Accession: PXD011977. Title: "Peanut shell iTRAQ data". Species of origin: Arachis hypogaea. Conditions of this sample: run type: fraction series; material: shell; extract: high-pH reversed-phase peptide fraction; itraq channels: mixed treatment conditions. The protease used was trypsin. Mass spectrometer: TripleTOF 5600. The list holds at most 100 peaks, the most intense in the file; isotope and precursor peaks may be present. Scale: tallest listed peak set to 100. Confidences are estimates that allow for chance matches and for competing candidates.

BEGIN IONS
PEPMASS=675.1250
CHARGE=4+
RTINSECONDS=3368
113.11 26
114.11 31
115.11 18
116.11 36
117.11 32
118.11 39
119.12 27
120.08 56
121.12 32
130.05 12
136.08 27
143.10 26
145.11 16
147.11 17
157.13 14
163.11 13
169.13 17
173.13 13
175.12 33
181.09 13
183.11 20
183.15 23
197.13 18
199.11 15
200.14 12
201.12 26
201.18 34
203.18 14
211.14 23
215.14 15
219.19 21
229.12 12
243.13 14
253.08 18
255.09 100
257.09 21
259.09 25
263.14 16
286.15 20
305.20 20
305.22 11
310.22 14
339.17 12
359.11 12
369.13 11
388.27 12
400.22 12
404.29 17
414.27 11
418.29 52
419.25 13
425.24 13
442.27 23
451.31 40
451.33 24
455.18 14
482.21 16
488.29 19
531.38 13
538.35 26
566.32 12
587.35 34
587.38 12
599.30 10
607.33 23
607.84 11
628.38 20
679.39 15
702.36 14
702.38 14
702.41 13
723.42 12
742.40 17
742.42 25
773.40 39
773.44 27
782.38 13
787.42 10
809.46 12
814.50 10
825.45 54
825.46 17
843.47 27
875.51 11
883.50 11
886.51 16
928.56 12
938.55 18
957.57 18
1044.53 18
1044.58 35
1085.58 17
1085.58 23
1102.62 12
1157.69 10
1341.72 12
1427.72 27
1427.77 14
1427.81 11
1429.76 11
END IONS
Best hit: [iTRAQ8plex]-HSVNTIEQVDILSALADVALER
Estimated probability: 0.99
Matched intensity: 32%; Observed mass: 2696.471 Da
Identified fragments:
113.11: tag reporter
114.11: tag reporter
115.11: tag reporter
116.11: tag reporter
117.11: tag reporter
118.11: tag reporter
119.12: tag reporter
121.12: tag reporter
175.12: y1
400.22: y3-17
414.27: a1
442.27: b1
488.29: y4
587.35: y5
607.33: b8^2
628.38: b3
702.38: y6
742.42: b4
773.40: y7
825.46: b5-18
843.47: b5
886.51: y8
938.55: b6-18
1044.58: y10
1085.58: b7
1427.72: b10